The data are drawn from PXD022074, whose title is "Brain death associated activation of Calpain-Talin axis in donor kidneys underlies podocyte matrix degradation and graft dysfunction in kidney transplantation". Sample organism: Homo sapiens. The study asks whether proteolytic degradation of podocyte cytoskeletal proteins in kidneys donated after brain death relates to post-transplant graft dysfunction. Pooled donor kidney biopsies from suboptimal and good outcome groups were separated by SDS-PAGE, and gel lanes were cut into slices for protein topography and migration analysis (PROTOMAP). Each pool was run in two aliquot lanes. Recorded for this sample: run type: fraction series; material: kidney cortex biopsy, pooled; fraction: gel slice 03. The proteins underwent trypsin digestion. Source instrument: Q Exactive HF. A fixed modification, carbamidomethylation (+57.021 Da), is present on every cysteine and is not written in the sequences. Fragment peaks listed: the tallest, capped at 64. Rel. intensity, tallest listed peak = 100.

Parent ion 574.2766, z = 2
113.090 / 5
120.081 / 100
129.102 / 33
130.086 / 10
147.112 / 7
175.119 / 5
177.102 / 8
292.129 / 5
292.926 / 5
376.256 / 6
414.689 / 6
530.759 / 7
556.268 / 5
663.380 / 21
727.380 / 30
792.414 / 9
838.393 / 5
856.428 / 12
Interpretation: SGFEGM(ox)FTKK
Conf.: very strong
Mods: oxidation on M6 | Molecular formula: C51H78N12O16S | Calculated mass: 1146.5379 Da | Error: +0.6 ppm | Matched intensity: 82% | Bond coverage: 5 of 9 | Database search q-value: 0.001 | From protein: E3 SUMO-protein ligase RanBP2 (RANBP2, P49792) | Species: Homo sapiens | Observed mass: 1146.539 Da | Residues whose order the peaks leave open: G2-F3, G5-F7, T8-K9
Annotated peaks:
113.090 / 5 = n/a
120.081 / 100 = immonium F
129.102 / 33 = y1-H2O
130.086 / 10 = y1-NH3
147.112 / 7 = y1
175.119 / 5 = n/a
177.102 / 8 = n/a
292.129 / 5 = b3
292.926 / 5 = n/a
376.256 / 6 = y3
414.689 / 6 = n/a
530.759 / 7 = y9 2+
556.268 / 5 = n/a
663.380 / 21 = y6-CH4SO
727.380 / 30 = y6
792.414 / 9 = n/a
838.393 / 5 = n/a
856.428 / 12 = y7